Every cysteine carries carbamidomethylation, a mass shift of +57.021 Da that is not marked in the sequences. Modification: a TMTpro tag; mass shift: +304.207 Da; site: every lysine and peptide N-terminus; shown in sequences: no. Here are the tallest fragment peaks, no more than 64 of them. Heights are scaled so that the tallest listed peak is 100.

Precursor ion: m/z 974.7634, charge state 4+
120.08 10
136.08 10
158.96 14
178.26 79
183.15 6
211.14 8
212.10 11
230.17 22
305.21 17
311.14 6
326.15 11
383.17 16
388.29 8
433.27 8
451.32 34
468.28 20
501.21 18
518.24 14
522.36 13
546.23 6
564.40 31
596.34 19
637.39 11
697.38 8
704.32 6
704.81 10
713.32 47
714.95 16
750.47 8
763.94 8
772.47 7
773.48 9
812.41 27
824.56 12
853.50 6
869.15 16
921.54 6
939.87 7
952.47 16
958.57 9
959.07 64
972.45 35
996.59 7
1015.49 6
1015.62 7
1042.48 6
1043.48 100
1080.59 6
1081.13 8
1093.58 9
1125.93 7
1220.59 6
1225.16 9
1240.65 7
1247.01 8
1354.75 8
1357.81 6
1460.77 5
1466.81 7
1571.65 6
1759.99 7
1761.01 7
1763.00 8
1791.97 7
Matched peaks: b6+ = 1043.48 | y11++ = 959.07 | b5+ = 972.45 | y1+ = 451.32 | y2+ = 564.40 | b4+ = 812.41 | b1+ = 468.28 | b2+ = 596.34 | whole tag = 305.21 | internal PNNG = 383.17 | y7++ = 714.95 | y4+ = 824.56 | internal PNN = 326.15 | internal PN = 212.10 | immonium F = 120.08 | immonium Y = 136.08 | b3+ = 697.38 | internal IP = 211.14 | y13++ = 1081.13 | y12++ = 1015.62 | y8++ = 772.47 | a6+ = 1015.49 | internal IP-CO = 183.15 | internal PNNGY = 546.23 | internal PLYDK = 921.54 | internal YF = 311.14
Top candidate: YQTDCAPNNGYFMIPLYDKGDFILK
Est. probability: 99%
Mods: only the fixed ones | Bonds covered: 14 of 24 | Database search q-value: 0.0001 | Protein match: BOS complex subunit NOMO1 (Nomo1, Q6GQT9) | Organism: Mus musculus | Observed mass: 3895.024 Da | Residues whose order the peaks leave open: P7-F12, P15-Y17, K19-D21, F22-I23

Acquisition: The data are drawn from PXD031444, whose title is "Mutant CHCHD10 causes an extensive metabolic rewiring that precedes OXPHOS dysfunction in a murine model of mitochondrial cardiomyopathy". The sample comes from Mus musculus. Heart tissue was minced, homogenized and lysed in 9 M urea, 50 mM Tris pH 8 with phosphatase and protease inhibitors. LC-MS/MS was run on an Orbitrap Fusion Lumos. Recorded for this sample: material: heart. Digestion protease: trypsin. Tandem mass spectra were obtained on Orbitrap Fusion Lumos by means of HCD fragmentation.